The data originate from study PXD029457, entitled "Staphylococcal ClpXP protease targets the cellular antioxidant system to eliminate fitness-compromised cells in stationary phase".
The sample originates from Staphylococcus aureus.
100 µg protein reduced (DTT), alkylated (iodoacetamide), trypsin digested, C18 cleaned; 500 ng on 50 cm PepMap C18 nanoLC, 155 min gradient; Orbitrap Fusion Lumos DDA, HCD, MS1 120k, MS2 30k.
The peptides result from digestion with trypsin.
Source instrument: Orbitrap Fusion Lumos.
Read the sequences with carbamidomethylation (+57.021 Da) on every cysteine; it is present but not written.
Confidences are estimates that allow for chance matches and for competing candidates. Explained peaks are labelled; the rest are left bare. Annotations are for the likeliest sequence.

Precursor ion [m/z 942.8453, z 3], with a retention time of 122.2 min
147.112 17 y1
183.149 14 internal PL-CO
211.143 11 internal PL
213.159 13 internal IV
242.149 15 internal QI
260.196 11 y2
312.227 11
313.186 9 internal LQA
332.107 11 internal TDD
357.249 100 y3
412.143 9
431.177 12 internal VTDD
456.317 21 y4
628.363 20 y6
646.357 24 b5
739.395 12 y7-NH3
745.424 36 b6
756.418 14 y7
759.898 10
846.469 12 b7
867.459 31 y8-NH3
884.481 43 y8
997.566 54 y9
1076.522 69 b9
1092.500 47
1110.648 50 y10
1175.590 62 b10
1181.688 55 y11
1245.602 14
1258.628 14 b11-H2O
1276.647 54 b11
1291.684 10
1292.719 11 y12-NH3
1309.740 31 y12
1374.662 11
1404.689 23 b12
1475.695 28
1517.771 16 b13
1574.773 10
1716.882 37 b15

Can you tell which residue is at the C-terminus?
Lysine (K).

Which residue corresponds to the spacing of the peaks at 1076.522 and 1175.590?
The spacing comes out at 99.068. That corresponds to valine (V), residue mass 99.068.

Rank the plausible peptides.
KFEQIVTDDVTQLQALIQQGDVPLK - 99%

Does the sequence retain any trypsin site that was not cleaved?
The peptide has 1, after K1.

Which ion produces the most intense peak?
m/z 357.249 is y3: the last 3 residues (PLK), charge 1+.